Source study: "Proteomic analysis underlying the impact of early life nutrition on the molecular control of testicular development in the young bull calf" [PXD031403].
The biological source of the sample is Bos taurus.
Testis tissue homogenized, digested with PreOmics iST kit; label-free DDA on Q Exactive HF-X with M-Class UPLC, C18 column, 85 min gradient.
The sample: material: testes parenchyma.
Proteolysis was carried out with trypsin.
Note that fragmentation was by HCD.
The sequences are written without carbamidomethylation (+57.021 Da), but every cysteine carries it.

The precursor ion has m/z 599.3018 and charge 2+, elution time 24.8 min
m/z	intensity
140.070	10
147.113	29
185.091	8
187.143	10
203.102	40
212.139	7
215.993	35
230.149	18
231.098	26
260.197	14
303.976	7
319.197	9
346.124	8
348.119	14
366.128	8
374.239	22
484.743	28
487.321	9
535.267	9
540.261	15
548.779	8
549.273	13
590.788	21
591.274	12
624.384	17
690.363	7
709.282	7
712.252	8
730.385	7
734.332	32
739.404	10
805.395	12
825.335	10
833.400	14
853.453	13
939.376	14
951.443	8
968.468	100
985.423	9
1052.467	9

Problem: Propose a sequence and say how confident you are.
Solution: TKYDEEITAK
Confidence: 99%
Could also be: none close

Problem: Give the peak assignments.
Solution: 147.113: y1, 212.139: b2-H2O, 230.149: b2, 319.197: y3, 540.261: y9-NH3++, 548.779: y9++, 590.788: prec-NH3++, 690.363: y6, 805.395: y7

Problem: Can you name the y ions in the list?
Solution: y1, y3, y6, y7 and y9.

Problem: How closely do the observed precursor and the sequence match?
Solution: Theoretical m/z = 599.3035, thus error = -2.9 ppm.

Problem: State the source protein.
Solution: Homeobox protein cut-like (CUX1, F1N693), residues 227 to 236.

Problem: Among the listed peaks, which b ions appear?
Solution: b2.